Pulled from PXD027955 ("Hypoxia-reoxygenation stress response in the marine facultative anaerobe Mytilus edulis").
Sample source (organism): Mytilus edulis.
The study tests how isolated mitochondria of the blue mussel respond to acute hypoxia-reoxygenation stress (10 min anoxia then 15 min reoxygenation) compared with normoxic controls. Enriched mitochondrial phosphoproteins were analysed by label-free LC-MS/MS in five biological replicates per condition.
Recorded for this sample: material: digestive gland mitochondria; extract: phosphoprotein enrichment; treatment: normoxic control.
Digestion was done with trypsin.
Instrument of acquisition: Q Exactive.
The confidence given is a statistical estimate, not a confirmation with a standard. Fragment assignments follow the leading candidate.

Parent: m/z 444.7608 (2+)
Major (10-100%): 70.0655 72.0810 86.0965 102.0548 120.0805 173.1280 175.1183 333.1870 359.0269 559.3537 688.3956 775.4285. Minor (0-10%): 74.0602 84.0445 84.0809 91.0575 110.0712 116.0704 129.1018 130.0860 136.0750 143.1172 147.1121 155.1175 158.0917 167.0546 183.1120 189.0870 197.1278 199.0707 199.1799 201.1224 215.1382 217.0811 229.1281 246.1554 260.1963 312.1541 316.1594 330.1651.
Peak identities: {"175.1183": "y1 +R", "246.1554": "y2 +A", "333.1870": "y3 +S", "559.3537": "y5 +II", "688.3956": "y6 +E", "775.4285": "y7 +S", "201.1224": "b2 +LS", "330.1651": "b3 +E", "158.0917": "y1-17", "229.1281": "y2-17", "316.1594": "y3-17", "183.1120": "b2-18", "312.1541": "b3-18", "173.1280": "a2", "189.0870": "internal-SE-28", "199.0707": "internal-SE-18", "217.0811": "internal-SE", "84.0445": "imm E-18", "86.0965": "imm L/I", "102.0548": "imm E"}
Call: LSEIISAR
Confidence: 99%
Other contenders: n/a
PTMs: none
Elemental formula: C38H69N11O13
Calculated monoisotopic mass: 887.5076 Da
Intensity explained: 67%
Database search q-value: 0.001
Neutral mass: 887.507 Da
Residues the ladder does not order: none